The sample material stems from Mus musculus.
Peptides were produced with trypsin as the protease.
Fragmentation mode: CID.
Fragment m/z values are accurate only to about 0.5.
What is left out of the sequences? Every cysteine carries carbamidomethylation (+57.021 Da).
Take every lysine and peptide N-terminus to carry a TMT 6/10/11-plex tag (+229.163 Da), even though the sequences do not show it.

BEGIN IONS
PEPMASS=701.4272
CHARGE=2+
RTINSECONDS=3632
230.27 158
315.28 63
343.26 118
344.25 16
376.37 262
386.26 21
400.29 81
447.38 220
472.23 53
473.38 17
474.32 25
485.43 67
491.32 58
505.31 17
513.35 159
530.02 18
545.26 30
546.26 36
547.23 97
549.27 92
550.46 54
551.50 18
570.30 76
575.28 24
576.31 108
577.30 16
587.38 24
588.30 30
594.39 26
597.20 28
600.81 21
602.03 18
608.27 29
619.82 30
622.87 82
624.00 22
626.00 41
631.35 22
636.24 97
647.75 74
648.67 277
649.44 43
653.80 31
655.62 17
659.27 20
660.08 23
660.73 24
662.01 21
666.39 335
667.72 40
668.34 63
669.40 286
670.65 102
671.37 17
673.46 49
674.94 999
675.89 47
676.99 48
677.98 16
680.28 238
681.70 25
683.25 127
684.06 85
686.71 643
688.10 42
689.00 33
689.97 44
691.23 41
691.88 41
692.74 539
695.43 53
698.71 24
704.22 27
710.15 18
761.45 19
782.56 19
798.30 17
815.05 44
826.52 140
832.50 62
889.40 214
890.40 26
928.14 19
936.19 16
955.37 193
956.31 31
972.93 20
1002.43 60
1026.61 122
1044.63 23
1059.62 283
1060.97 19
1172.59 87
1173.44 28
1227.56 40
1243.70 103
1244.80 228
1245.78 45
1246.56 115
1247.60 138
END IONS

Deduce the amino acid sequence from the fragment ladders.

Neutral precursor mass: 1400.840 Da, from m/z 701.4272 at charge 2+.

y series, read from the C-terminus, beginning at water plus a proton (19.018):
y1 376.37: +357.35 = K(+229.16)
y2 447.38: +71.01 = A
y3 576.31: +128.93 = E
y5 832.50: +256.19 = a mass that would fit Q + Q
y6 889.40: +56.90 = G
y8 1059.62: +170.22 = a gap, perhaps A + V, or G + L/I
From the final y ion to the whole peptide (MH+): 342.23 = L/I with the terminal +229.16

b fragments, read from the N-terminus, starting with one proton (1.007):
b1 343.26: +342.25 = L/I with the terminal +229.16
b2 400.29: +57.03 = G
b3 513.35: +113.06 = L/I
b4 570.30: +56.95 = G
b6 826.52: +256.22 = a mass that would fit Q + Q
b8 1026.61: +200.09 = a gap, perhaps A + E, or L/I + S, or T + V
Whole peptide (MH+, less water) minus the last b ion: 357.23 = K(+229.16)

That gives LGLG[256.22]EAK; these steps do not settle the rest. I and L are not distinguished.

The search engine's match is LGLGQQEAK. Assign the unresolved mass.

- QQ: calculated 256.117, observed 256.22
Peptide mass: 1400.839 Da (calculated).

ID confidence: 99%
Fragment annotation: 315.28 a1+, 343.26 b1+, 376.37 y1+, 400.29 b2+, 447.38 y2+, 485.43 a3+, 513.35 b3+, 570.30 b4+, 576.31 y3+, 577.30 y3+ M+1, 692.74 precursor-H2O++, 826.52 b6+, 832.50 y5+, 889.40 y6+, 890.40 y6+ M+1, 1026.61 b8+, 1059.62 y8+